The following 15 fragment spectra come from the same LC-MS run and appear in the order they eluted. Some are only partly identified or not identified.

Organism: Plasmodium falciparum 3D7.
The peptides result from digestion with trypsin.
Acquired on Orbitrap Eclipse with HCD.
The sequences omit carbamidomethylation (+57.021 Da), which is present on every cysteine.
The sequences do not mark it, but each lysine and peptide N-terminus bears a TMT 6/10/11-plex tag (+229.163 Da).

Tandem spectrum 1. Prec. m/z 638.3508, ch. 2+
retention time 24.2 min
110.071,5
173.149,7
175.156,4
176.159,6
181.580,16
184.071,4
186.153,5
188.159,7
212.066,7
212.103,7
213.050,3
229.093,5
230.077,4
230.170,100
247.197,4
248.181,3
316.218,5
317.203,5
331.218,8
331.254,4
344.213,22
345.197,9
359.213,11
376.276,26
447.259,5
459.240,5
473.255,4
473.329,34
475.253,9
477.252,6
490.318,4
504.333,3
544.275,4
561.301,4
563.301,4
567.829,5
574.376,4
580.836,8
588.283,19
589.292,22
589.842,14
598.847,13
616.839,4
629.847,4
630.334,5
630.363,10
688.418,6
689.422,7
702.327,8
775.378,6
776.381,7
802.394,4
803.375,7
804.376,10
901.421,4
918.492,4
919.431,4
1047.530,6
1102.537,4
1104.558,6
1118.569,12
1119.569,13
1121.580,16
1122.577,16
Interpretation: ENDNTPK
Match confidence: 85%
Precursor neutral mass: 1274.687 Da
Annotation:
110.071,5 (unassigned)
173.149,7 (unassigned)
175.156,4 (unassigned)
176.159,6 (unassigned)
181.580,16 (unassigned)
184.071,4 (unassigned)
186.153,5 (unassigned)
188.159,7 (unassigned)
212.066,7 (unassigned)
212.103,7 (unassigned)
213.050,3 (unassigned)
229.093,5 (unassigned)
230.077,4 (unassigned)
230.170,100 (intact tag)
247.197,4 (unassigned)
248.181,3 (unassigned)
316.218,5 (unassigned)
317.203,5 (unassigned)
331.218,8 (a1)
331.254,4 (unassigned)
344.213,22 (unassigned)
345.197,9 (unassigned)
359.213,11 (b1)
376.276,26 (y1)
447.259,5 (unassigned)
459.240,5 (unassigned)
473.255,4 (b2)
473.329,34 (y2)
475.253,9 (unassigned)
477.252,6 (unassigned)
490.318,4 (unassigned)
504.333,3 (unassigned)
544.275,4 (unassigned)
561.301,4 (unassigned)
563.301,4 (unassigned)
567.829,5 (unassigned)
574.376,4 (y3)
580.836,8 (unassigned)
588.283,19 (b3)
589.292,22 (unassigned)
589.842,14 (unassigned)
598.847,13 (unassigned)
616.839,4 (unassigned)
629.847,4 (unassigned)
630.334,5 (unassigned)
630.363,10 (unassigned)
688.418,6 (y4)
689.422,7 (unassigned)
702.327,8 (b4)
775.378,6 (a5)
776.381,7 (unassigned)
802.394,4 (unassigned)
803.375,7 (b5)
804.376,10 (unassigned)
901.421,4 (unassigned)
918.492,4 (unassigned)
919.431,4 (unassigned)
1047.530,6 (unassigned)
1102.537,4 (unassigned)
1104.558,6 (unassigned)
1118.569,12 (unassigned)
1119.569,13 (unassigned)
1121.580,16 (unassigned)
1122.577,16 (unassigned)

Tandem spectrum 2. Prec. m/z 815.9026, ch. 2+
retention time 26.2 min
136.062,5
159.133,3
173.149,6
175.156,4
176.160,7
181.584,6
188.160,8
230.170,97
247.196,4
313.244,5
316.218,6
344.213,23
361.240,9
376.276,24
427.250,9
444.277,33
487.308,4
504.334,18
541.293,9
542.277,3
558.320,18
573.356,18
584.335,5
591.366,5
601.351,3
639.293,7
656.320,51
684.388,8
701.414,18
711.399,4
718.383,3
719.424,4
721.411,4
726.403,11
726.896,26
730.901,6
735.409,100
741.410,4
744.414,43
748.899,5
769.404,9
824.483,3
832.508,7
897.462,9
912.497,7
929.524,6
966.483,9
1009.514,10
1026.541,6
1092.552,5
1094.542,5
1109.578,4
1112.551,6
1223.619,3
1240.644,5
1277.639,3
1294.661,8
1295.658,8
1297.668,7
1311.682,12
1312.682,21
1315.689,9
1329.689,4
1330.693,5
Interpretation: not identified
Precursor neutral mass: 1629.791 Da

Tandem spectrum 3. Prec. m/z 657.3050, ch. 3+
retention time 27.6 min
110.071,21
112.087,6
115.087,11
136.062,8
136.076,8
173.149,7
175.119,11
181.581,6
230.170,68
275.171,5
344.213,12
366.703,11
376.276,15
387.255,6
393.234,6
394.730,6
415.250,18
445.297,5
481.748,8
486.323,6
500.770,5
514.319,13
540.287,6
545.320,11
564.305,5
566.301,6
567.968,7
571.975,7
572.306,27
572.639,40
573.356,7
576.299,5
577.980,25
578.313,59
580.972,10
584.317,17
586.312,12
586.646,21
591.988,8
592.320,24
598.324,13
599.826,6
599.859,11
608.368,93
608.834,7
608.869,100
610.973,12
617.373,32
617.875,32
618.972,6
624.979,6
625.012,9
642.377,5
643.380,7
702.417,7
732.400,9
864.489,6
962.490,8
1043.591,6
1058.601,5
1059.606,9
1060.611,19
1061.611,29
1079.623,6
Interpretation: not identified
Precursor neutral mass: 1968.893 Da

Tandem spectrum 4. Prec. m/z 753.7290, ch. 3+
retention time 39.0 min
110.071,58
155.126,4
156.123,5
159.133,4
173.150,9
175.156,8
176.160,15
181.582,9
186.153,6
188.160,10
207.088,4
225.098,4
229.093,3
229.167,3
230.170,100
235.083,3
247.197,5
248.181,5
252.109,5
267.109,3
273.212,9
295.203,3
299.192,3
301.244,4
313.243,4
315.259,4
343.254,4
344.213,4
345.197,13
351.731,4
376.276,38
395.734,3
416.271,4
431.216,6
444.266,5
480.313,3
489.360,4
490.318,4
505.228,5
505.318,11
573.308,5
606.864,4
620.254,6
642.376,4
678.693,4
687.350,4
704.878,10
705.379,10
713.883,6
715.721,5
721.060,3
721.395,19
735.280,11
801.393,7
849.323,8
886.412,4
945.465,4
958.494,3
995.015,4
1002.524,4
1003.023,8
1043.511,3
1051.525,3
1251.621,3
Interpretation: DVENNVERNNENNIK
Match confidence: 95%
Precursor neutral mass: 2258.165 Da
Annotation:
110.071,58 (unassigned)
155.126,4 (unassigned)
156.123,5 (unassigned)
159.133,4 (unassigned)
173.150,9 (unassigned)
175.156,8 (unassigned)
176.160,15 (unassigned)
181.582,9 (unassigned)
186.153,6 (unassigned)
188.160,10 (unassigned)
207.088,4 (unassigned)
225.098,4 (unassigned)
229.093,3 (unassigned)
229.167,3 (unassigned)
230.170,100 (intact tag)
235.083,3 (unassigned)
247.197,5 (unassigned)
248.181,5 (unassigned)
252.109,5 (unassigned)
267.109,3 (unassigned)
273.212,9 (unassigned)
295.203,3 (unassigned)
299.192,3 (unassigned)
301.244,4 (unassigned)
313.243,4 (unassigned)
315.259,4 (unassigned)
343.254,4 (unassigned)
344.213,4 (unassigned)
345.197,13 (b1)
351.731,4 (unassigned)
376.276,38 (y1)
395.734,3 (unassigned)
416.271,4 (a2)
431.216,6 (unassigned)
444.266,5 (b2)
480.313,3 (unassigned)
489.360,4 (y2)
490.318,4 (unassigned)
505.228,5 (unassigned)
505.318,11 (unassigned)
573.308,5 (b3)
606.864,4 (unassigned)
620.254,6 (unassigned)
642.376,4 (unassigned)
678.693,4 (unassigned)
687.350,4 (b4)
704.878,10 (unassigned)
705.379,10 (unassigned)
713.883,6 (unassigned)
715.721,5 (unassigned)
721.060,3 (unassigned)
721.395,19 (unassigned)
735.280,11 (unassigned)
801.393,7 (b5)
849.323,8 (unassigned)
886.412,4 (unassigned)
945.465,4 (unassigned)
958.494,3 (unassigned)
995.015,4 (unassigned)
1002.524,4 (unassigned)
1003.023,8 (unassigned)
1043.511,3 (unassigned)
1051.525,3 (unassigned)
1251.621,3 (unassigned)

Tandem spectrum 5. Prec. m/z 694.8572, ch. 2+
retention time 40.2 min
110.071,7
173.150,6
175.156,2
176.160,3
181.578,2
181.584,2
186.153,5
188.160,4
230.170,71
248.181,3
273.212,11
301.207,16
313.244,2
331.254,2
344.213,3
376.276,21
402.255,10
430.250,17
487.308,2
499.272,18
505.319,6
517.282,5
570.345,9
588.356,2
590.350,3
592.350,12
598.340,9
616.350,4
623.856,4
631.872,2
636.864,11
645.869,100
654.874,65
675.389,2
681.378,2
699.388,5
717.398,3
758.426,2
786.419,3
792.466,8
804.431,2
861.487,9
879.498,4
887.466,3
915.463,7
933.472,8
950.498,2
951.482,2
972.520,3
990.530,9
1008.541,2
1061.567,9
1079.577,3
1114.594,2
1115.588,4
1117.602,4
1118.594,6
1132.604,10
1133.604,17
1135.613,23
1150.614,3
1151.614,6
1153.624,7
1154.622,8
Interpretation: AESVT[Phospho]SEK
Match confidence: 70%
Runners-up: AES[Phospho]VTSEK, probability 10%; AESVTS[Phospho]EK, probability 10%
Too few site-determining ions to place the modification firmly.
Precursor neutral mass: 1387.700 Da
Annotation (best match):
110.071,7 (unassigned)
173.150,6 (unassigned)
175.156,2 (unassigned)
176.160,3 (unassigned)
181.578,2 (unassigned)
181.584,2 (unassigned)
186.153,5 (unassigned)
188.160,4 (unassigned)
230.170,71 (intact tag)
248.181,3 (unassigned)
273.212,11 (a1)
301.207,16 (b1)
313.244,2 (unassigned)
331.254,2 (unassigned)
344.213,3 (unassigned)
376.276,21 (y1)
402.255,10 (a2)
430.250,17 (b2)
487.308,2 (y2-18)
499.272,18 (b3-18)
505.319,6 (y2)
517.282,5 (b3)
570.345,9 (unassigned)
588.356,2 (a4)
590.350,3 (unassigned)
592.350,12 (y3)
598.340,9 (b4-18)
616.350,4 (b4)
623.856,4 (unassigned)
631.872,2 (unassigned)
636.864,11 (unassigned)
645.869,100 (prec-98^2+)
654.874,65 (unassigned)
675.389,2 (y4-98)
681.378,2 (unassigned)
699.388,5 (b5-98)
717.398,3 (unassigned)
758.426,2 (unassigned)
786.419,3 (b6-98)
792.466,8 (unassigned)
804.431,2 (unassigned)
861.487,9 (y6-98)
879.498,4 (unassigned)
887.466,3 (unassigned)
915.463,7 (b7-98)
933.472,8 (unassigned)
950.498,2 (unassigned)
951.482,2 (unassigned)
972.520,3 (unassigned)
990.530,9 (y7-98)
1008.541,2 (unassigned)
1061.567,9 (unassigned)
1079.577,3 (unassigned)
1114.594,2 (unassigned)
1115.588,4 (unassigned)
1117.602,4 (unassigned)
1118.594,6 (unassigned)
1132.604,10 (unassigned)
1133.604,17 (unassigned)
1135.613,23 (unassigned)
1150.614,3 (unassigned)
1151.614,6 (unassigned)
1153.624,7 (unassigned)
1154.622,8 (unassigned)

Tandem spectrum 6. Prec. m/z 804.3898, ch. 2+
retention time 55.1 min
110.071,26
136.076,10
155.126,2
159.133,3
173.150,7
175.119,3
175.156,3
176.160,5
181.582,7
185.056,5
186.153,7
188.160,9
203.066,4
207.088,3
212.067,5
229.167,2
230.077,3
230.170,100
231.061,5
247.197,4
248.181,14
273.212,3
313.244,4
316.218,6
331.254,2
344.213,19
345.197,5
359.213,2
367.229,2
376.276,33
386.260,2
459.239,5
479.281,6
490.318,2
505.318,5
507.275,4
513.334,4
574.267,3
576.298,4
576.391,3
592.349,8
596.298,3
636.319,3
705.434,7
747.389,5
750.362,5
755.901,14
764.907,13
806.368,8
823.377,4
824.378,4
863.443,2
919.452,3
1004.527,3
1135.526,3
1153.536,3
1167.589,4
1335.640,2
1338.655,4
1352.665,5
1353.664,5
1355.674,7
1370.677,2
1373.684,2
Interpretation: NYS[Phospho]NDISEK
Match confidence: 95%
Precursor neutral mass: 1606.765 Da
Annotation:
110.071,26 (unassigned)
136.076,10 (Imm-Y)
155.126,2 (unassigned)
159.133,3 (unassigned)
173.150,7 (unassigned)
175.119,3 (unassigned)
175.156,3 (unassigned)
176.160,5 (unassigned)
181.582,7 (unassigned)
185.056,5 (unassigned)
186.153,7 (unassigned)
188.160,9 (unassigned)
203.066,4 (unassigned)
207.088,3 (unassigned)
212.067,5 (unassigned)
229.167,2 (unassigned)
230.077,3 (unassigned)
230.170,100 (intact tag)
231.061,5 (unassigned)
247.197,4 (unassigned)
248.181,14 (unassigned)
273.212,3 (unassigned)
313.244,4 (unassigned)
316.218,6 (a1)
331.254,2 (unassigned)
344.213,19 (b1)
345.197,5 (unassigned)
359.213,2 (unassigned)
367.229,2 (unassigned)
376.276,33 (y1)
386.260,2 (unassigned)
459.239,5 (y6-17^2+)
479.281,6 (a2)
490.318,2 (unassigned)
505.318,5 (y2)
507.275,4 (b2)
513.334,4 (unassigned)
574.267,3 (unassigned)
576.298,4 (b3-98)
576.391,3 (unassigned)
592.349,8 (y3)
596.298,3 (unassigned)
636.319,3 (unassigned)
705.434,7 (y4)
747.389,5 (unassigned)
750.362,5 (unassigned)
755.901,14 (unassigned)
764.907,13 (unassigned)
806.368,8 (unassigned)
823.377,4 (unassigned)
824.378,4 (unassigned)
863.443,2 (unassigned)
919.452,3 (unassigned)
1004.527,3 (unassigned)
1135.526,3 (unassigned)
1153.536,3 (unassigned)
1167.589,4 (unassigned)
1335.640,2 (unassigned)
1338.655,4 (unassigned)
1352.665,5 (unassigned)
1353.664,5 (unassigned)
1355.674,7 (unassigned)
1370.677,2 (unassigned)
1373.684,2 (unassigned)

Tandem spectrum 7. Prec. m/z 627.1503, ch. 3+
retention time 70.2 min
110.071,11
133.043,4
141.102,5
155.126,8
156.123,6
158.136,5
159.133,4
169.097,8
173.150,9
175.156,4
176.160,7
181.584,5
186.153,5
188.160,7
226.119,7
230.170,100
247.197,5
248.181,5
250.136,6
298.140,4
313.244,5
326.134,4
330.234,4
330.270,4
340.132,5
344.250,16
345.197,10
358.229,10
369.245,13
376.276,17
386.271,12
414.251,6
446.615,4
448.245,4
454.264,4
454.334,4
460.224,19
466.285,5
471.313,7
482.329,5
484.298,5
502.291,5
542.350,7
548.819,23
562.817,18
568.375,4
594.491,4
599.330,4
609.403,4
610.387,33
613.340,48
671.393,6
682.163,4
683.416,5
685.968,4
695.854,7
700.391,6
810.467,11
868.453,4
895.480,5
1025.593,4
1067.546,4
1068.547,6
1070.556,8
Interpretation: unidentified
Precursor neutral mass: 1878.429 Da

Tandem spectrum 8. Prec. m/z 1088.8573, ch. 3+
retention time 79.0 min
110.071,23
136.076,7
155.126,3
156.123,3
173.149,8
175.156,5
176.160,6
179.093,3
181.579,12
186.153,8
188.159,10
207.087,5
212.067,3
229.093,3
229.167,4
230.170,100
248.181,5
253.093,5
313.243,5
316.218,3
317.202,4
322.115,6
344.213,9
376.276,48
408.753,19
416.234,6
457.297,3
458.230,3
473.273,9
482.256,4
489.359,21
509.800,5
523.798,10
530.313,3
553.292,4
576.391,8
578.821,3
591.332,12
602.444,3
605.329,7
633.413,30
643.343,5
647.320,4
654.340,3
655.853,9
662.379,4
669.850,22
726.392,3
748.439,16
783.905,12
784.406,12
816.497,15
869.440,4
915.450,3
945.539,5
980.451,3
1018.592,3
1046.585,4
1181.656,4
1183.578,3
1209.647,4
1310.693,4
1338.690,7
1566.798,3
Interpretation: NKDETYEIDS[Phospho]TVENDSHDGSLK at M+1
Match confidence: 90%
Precursor neutral mass: 3263.550 Da (M+1 peak)
Annotation:
110.071,23 (Imm-H)
136.076,7 (Imm-Y)
155.126,3 (unassigned)
156.123,3 (unassigned)
173.149,8 (unassigned)
175.156,5 (unassigned)
176.160,6 (unassigned)
179.093,3 (unassigned)
181.579,12 (unassigned)
186.153,8 (unassigned)
188.159,10 (unassigned)
207.087,5 (unassigned)
212.067,3 (unassigned)
229.093,3 (unassigned)
229.167,4 (unassigned)
230.170,100 (intact tag)
248.181,5 (unassigned)
253.093,5 (int. HD)
313.243,5 (unassigned)
316.218,3 (a1)
317.202,4 (unassigned)
322.115,6 (unassigned)
344.213,9 (b1)
376.276,48 (y1)
408.753,19 (b3^2+)
416.234,6 (unassigned)
457.297,3 (unassigned)
458.230,3 (unassigned)
473.273,9 (b4^2+)
482.256,4 (unassigned)
489.359,21 (y2)
509.800,5 (unassigned)
523.798,10 (b5^2+)
530.313,3 (unassigned)
553.292,4 (unassigned)
576.391,8 (y3)
578.821,3 (unassigned)
591.332,12 (unassigned)
602.444,3 (unassigned)
605.329,7 (b6^2+)
633.413,30 (y4)
643.343,5 (unassigned)
647.320,4 (unassigned)
654.340,3 (unassigned)
655.853,9 (unassigned)
662.379,4 (unassigned)
669.850,22 (b7^2+)
726.392,3 (b8^2+)
748.439,16 (y5)
783.905,12 (b9^2+)
784.406,12 (b9^2+ 13C)
816.497,15 (b3)
869.440,4 (unassigned)
915.450,3 (unassigned)
945.539,5 (b4)
980.451,3 (unassigned)
1018.592,3 (a5)
1046.585,4 (b5)
1181.656,4 (a6)
1183.578,3 (unassigned)
1209.647,4 (b6)
1310.693,4 (a7)
1338.690,7 (b7)
1566.798,3 (b9)

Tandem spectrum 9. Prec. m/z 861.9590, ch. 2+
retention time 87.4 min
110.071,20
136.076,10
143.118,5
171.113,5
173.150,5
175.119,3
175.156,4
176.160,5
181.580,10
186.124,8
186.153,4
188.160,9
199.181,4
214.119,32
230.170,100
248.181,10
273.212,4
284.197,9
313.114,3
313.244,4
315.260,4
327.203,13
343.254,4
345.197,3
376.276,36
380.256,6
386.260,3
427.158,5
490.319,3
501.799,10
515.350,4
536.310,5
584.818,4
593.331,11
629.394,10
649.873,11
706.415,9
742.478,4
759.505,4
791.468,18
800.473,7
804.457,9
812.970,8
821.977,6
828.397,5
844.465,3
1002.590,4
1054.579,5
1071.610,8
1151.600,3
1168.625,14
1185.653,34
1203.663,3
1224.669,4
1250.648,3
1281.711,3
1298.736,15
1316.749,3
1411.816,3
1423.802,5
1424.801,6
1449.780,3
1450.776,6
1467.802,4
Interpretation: LPMS[Phospho]NPQNRK
Match confidence: 70%
Precursor neutral mass: 1721.903 Da
Annotation:
110.071,20 (unassigned)
136.076,10 (unassigned)
143.118,5 (unassigned)
171.113,5 (unassigned)
173.150,5 (unassigned)
175.119,3 (unassigned)
175.156,4 (unassigned)
176.160,5 (unassigned)
181.580,10 (unassigned)
186.124,8 (unassigned)
186.153,4 (unassigned)
188.160,9 (unassigned)
199.181,4 (unassigned)
214.119,32 (unassigned)
230.170,100 (intact tag)
248.181,10 (unassigned)
273.212,4 (unassigned)
284.197,9 (unassigned)
313.114,3 (unassigned)
313.244,4 (unassigned)
315.260,4 (a1)
327.203,13 (unassigned)
343.254,4 (b1)
345.197,3 (unassigned)
376.276,36 (y1)
380.256,6 (unassigned)
386.260,3 (unassigned)
427.158,5 (unassigned)
490.319,3 (unassigned)
501.799,10 (unassigned)
515.350,4 (y2-17)
536.310,5 (unassigned)
584.818,4 (unassigned)
593.331,11 (y8-98^2+)
629.394,10 (y3-17)
649.873,11 (unassigned)
706.415,9 (unassigned)
742.478,4 (unassigned)
759.505,4 (unassigned)
791.468,18 (unassigned)
800.473,7 (unassigned)
804.457,9 (unassigned)
812.970,8 (prec-98^2+)
821.977,6 (unassigned)
828.397,5 (unassigned)
844.465,3 (unassigned)
1002.590,4 (unassigned)
1054.579,5 (y7-98)
1071.610,8 (unassigned)
1151.600,3 (unassigned)
1168.625,14 (unassigned)
1185.653,34 (y8-98)
1203.663,3 (unassigned)
1224.669,4 (unassigned)
1250.648,3 (unassigned)
1281.711,3 (unassigned)
1298.736,15 (unassigned)
1316.749,3 (unassigned)
1411.816,3 (unassigned)
1423.802,5 (unassigned)
1424.801,6 (unassigned)
1449.780,3 (unassigned)
1450.776,6 (unassigned)
1467.802,4 (unassigned)

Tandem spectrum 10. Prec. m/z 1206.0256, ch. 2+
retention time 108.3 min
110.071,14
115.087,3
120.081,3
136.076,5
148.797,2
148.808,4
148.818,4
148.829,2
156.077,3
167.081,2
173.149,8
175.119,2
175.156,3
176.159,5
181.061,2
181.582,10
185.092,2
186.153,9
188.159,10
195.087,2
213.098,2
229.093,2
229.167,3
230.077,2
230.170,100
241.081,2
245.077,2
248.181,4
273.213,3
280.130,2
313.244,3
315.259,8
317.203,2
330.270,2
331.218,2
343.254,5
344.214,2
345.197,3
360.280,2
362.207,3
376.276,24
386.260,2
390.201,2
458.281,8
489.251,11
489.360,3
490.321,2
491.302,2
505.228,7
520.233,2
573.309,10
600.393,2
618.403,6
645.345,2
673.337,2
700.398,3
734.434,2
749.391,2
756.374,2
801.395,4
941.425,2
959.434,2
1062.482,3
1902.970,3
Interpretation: IDDS[Phospho]NS[Phospho]DSNNNIDELK
Match confidence: 35%
Runners-up: IDDS[Phospho]NSDS[Phospho]NNNIDELK, probability 30%; IDDSNS[Phospho]DS[Phospho]NNNIDELK, probability 20%
Too few site-determining ions to place the modification firmly.
Precursor neutral mass: 2410.037 Da
Annotation (best match):
110.071,14 (unassigned)
115.087,3 (unassigned)
120.081,3 (unassigned)
136.076,5 (unassigned)
148.797,2 (unassigned)
148.808,4 (unassigned)
148.818,4 (unassigned)
148.829,2 (unassigned)
156.077,3 (unassigned)
167.081,2 (unassigned)
173.149,8 (unassigned)
175.119,2 (unassigned)
175.156,3 (unassigned)
176.159,5 (unassigned)
181.061,2 (unassigned)
181.582,10 (unassigned)
185.092,2 (unassigned)
186.153,9 (unassigned)
188.159,10 (unassigned)
195.087,2 (unassigned)
213.098,2 (unassigned)
229.093,2 (unassigned)
229.167,3 (unassigned)
230.077,2 (unassigned)
230.170,100 (intact tag)
241.081,2 (unassigned)
245.077,2 (unassigned)
248.181,4 (unassigned)
273.213,3 (unassigned)
280.130,2 (unassigned)
313.244,3 (unassigned)
315.259,8 (a1)
317.203,2 (unassigned)
330.270,2 (unassigned)
331.218,2 (unassigned)
343.254,5 (b1)
344.214,2 (unassigned)
345.197,3 (unassigned)
360.280,2 (unassigned)
362.207,3 (unassigned)
376.276,24 (y1)
386.260,2 (unassigned)
390.201,2 (unassigned)
458.281,8 (b2)
489.251,11 (unassigned)
489.360,3 (y2)
490.321,2 (unassigned)
491.302,2 (unassigned)
505.228,7 (unassigned)
520.233,2 (unassigned)
573.309,10 (b3)
600.393,2 (y3-18)
618.403,6 (y3)
645.345,2 (unassigned)
673.337,2 (unassigned)
700.398,3 (unassigned)
734.434,2 (unassigned)
749.391,2 (unassigned)
756.374,2 (b5-98)
801.395,4 (unassigned)
941.425,2 (unassigned)
959.434,2 (unassigned)
1062.482,3 (unassigned)
1902.970,3 (unassigned)

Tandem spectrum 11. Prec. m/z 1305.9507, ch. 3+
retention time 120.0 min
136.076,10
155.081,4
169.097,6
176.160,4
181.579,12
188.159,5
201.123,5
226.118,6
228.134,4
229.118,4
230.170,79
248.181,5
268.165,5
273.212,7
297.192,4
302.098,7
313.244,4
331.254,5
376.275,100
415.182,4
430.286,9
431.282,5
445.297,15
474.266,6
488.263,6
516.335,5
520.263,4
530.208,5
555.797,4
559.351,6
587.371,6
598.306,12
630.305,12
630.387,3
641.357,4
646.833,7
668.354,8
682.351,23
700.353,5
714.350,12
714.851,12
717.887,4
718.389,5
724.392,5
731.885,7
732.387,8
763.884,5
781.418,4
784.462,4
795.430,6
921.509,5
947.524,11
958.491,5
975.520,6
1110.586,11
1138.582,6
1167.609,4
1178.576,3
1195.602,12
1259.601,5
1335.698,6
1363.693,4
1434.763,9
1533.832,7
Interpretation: unknown
Precursor neutral mass: 3914.830 Da

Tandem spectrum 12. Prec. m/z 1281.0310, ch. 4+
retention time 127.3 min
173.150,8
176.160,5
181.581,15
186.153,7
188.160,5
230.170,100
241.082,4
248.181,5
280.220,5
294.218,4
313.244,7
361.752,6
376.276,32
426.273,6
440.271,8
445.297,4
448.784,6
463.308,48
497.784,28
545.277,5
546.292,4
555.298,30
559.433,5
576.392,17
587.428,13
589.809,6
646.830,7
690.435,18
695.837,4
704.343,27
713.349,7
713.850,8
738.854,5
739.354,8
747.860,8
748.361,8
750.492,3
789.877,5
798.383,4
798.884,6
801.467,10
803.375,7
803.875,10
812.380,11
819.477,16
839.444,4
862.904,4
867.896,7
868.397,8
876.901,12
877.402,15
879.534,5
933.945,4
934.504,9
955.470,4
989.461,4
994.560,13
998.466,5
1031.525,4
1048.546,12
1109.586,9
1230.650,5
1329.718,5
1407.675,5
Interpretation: unidentified
Precursor neutral mass: 5120.095 Da

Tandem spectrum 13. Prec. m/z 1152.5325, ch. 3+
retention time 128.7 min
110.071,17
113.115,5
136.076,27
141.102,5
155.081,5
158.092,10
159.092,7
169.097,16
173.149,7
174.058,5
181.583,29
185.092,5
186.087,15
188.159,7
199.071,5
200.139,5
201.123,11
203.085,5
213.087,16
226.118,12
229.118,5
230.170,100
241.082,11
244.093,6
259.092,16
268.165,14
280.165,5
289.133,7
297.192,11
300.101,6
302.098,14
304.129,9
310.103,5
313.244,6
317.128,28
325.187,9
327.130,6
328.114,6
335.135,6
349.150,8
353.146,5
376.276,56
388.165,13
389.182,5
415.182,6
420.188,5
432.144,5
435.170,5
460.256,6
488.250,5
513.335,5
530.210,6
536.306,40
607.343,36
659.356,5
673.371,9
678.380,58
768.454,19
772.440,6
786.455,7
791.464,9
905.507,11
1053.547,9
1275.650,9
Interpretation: unknown
Precursor neutral mass: 3454.576 Da

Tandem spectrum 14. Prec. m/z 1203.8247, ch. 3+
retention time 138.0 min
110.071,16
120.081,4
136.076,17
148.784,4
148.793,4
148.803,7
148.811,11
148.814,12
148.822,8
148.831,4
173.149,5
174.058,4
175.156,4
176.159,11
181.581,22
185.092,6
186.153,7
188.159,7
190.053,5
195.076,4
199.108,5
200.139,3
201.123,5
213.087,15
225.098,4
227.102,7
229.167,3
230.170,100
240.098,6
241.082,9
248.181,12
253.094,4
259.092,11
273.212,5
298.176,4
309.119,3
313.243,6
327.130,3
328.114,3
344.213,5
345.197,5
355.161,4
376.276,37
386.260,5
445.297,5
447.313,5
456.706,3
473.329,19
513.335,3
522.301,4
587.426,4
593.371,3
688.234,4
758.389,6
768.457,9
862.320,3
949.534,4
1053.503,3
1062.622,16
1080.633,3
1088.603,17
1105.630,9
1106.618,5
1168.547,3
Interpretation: no reliable match
Precursor neutral mass: 3608.452 Da

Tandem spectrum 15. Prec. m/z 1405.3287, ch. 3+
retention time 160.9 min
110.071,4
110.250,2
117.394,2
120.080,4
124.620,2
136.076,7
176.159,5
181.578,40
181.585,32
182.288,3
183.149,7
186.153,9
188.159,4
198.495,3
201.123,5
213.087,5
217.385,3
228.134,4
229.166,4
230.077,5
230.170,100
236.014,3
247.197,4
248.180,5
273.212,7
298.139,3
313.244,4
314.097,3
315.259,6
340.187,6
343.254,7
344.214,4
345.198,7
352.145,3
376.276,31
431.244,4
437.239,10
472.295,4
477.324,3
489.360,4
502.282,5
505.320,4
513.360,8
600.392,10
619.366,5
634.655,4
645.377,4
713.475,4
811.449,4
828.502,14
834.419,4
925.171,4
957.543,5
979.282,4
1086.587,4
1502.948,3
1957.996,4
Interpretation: unidentified
Precursor neutral mass: 4212.964 Da